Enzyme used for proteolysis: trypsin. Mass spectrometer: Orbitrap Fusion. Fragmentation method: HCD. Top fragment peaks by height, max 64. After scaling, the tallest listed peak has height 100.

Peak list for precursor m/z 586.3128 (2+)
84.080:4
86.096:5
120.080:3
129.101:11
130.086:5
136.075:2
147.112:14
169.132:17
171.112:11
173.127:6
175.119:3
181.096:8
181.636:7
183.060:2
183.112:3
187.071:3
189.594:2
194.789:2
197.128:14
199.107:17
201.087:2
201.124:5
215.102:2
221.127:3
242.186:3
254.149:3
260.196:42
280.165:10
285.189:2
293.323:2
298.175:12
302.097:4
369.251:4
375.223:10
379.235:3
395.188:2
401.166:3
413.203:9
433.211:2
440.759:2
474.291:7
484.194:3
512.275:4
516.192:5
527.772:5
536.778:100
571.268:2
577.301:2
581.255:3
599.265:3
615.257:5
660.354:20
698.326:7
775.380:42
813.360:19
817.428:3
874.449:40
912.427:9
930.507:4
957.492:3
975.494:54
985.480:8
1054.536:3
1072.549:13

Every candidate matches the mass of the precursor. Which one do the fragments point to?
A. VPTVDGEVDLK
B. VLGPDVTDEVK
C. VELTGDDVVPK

Option A: VPTVDGEVDLK. Ion types: b and y; matched: 15 for A, 4 for B and 3 for C.

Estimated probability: 99%
Explained peaks: immonium K-17 = 84.080; immonium L/I = 86.096; y1-18 = 129.101; y1-17 = 130.086; y1 = 147.112; a2 = 169.132; int. PT-28 = 171.112; int. TV-28 = 173.127; int. PT-18 = 181.096; int. TV-18 = 183.112; int. GE = 187.071; b2 = 197.128; int. PT = 199.107; int. TV = 201.124; int. VD = 215.102; y2-18 = 242.186; y2 = 260.196; b3-18 = 280.165; b3 = 298.175; int. DGE = 302.097; y3 = 375.223; b4-18 = 379.235; int. VDGE = 401.166; int. PTVD = 413.203; y4 = 474.291; b5 = 512.275; y10-18^2+ = 527.772; y10^2+ = 536.778; precursor-18^2+ = 577.301; int. PTVDGE = 599.265; y6 = 660.354; b7 = 698.326; y7 = 775.380; y8 = 874.449; b9 = 912.427; y9-18 = 957.492; y9 = 975.494; y10-18 = 1054.536; y10 = 1072.549